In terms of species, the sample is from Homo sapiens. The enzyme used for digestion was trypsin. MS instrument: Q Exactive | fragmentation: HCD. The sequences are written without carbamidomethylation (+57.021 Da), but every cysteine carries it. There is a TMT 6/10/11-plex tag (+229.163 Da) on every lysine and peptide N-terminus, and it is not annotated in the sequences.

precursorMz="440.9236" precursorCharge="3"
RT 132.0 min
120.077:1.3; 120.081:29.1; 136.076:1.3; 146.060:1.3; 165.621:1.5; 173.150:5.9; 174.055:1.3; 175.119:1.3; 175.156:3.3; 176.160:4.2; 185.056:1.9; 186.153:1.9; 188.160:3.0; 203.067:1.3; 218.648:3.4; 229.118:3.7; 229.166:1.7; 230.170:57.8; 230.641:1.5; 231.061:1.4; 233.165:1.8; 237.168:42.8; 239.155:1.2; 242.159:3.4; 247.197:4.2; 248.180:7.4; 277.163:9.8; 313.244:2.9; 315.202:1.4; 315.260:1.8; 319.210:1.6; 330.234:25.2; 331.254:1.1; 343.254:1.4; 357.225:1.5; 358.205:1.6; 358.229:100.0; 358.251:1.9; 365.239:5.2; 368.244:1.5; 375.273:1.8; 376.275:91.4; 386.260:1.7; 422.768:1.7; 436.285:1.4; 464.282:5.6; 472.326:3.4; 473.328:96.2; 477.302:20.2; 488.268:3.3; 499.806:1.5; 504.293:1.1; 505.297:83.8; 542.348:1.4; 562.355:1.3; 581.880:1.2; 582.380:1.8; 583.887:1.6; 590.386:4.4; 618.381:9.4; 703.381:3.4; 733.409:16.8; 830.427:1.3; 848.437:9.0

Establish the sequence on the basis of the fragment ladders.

The precursor's neutral mass is 1319.749 Da, given m/z 440.9236 and charge 3+.

y ladder (C-terminus first), start = water + proton (19.018):
y1 376.275: +357.257 = K(+229.16)
y2 473.328: +97.053 = P
y4 703.381: +230.053 = maybe D + D
From the end of the y ladder to the whole peptide (MH+): 617.38 = an open gap

Here is the b series, read from the N-terminus and starting from a proton (1.007):
b1 358.229: +357.222 = Q with the terminal +229.16
b2 505.297: +147.068 = F
b3 618.381: +113.084 = L/I
b4 733.409: +115.028 = D
b5 848.437: +115.028 = D
The gap from the last b ion to the whole peptide (MH+, less water) is 454.31, which corresponds to a gap that fits K(+229.16) + P (order open)

The matched peptide is QFLDDPK, calculated mass 1319.749 Da. The mass differences alone cannot distinguish L from I.

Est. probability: 99%
Fragment assignments: y1 (376.275) | y2 (473.328) | y2++ (237.168) | y4 (703.381) | b1 (358.229) | b2 (505.297) | b3 (618.381) | b4 (733.409) | b5 (848.437) | b2-NH3 (488.268) | b5-H2O (830.427) | a1 (330.234) | a2 (477.302) | a3 (590.386) | int. DD-CO (203.067) | int. LD (229.118) | int. DD (231.061) | imm. F (120.081) | whole tag (230.170)